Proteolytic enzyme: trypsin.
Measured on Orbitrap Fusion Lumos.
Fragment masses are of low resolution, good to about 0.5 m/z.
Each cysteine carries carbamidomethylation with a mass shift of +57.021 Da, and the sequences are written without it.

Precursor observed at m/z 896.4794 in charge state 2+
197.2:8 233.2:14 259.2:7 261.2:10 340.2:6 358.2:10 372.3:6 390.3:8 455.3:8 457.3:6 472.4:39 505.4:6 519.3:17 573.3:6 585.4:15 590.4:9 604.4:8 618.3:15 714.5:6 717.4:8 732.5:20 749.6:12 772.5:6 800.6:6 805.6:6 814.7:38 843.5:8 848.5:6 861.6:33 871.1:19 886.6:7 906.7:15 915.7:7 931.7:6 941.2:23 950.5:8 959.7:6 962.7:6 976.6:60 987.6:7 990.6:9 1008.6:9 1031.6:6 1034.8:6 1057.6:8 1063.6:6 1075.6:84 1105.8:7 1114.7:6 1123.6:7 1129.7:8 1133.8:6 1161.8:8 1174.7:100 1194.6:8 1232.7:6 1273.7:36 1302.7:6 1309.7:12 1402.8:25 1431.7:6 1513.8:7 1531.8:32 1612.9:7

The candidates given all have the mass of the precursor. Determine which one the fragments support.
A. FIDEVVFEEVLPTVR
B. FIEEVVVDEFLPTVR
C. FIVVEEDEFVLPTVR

Answer: B, FIEEVVVDEFLPTVR. Ion matches (b and y): 6 for A, 16 for B and 6 for C.

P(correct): 99%
Explained peaks: y4 at 472.4, y5 at 585.4, y6 at 732.5, y7 at 861.6, y8 at 976.6, y9 at 1075.6, y10 at 1174.7, y11 at 1273.7, y12 at 1402.8, y13 at 1531.8, b2 at 261.2, b3 at 390.3, b4 at 519.3, b5 at 618.3, b6 at 717.4, b8 at 931.7, y3-NH3 at 358.2, y4-NH3 at 455.3, y6-H2O at 714.5, y7-H2O at 843.5, y8-NH3 at 959.7, y9-H2O at 1057.6, y13-H2O at 1513.8, b3-H2O at 372.3, b11-H2O at 1302.7, a2 at 233.2, a5 at 590.4